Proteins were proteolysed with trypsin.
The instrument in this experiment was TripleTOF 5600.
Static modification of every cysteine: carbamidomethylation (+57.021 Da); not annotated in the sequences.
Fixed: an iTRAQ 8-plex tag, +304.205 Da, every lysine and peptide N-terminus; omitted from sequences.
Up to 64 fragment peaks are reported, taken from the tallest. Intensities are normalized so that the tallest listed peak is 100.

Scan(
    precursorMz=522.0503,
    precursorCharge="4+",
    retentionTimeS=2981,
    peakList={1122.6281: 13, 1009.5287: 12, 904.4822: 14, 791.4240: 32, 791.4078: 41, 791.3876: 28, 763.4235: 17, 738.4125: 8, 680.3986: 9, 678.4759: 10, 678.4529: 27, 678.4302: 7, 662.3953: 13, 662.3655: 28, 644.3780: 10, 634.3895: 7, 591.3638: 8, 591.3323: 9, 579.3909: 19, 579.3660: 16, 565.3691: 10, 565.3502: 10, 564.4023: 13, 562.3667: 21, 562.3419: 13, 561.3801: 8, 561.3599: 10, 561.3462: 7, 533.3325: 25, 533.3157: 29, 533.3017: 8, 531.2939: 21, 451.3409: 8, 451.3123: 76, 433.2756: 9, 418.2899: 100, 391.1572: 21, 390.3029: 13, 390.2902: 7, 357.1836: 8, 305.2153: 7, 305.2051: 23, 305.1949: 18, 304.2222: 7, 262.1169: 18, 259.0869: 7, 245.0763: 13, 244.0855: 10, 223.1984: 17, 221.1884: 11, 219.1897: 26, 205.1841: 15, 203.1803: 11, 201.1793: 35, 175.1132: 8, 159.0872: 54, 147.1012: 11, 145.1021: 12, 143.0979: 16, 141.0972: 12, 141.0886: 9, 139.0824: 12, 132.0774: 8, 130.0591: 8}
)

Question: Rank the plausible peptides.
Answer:
1. LDEEIFNELVQK (near certain)

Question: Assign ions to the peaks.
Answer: {"451.3123": "y1", "579.3660": "y2", "678.4529": "y3", "591.3323": "y7^2", "418.2899": "b1", "533.3157": "b2", "662.3655": "b3", "791.4078": "b4", "904.4822": "b5", "561.3599": "y2-H2O", "562.3419": "y2-NH3", "390.3029": "a1", "391.1572": "int. FNE"}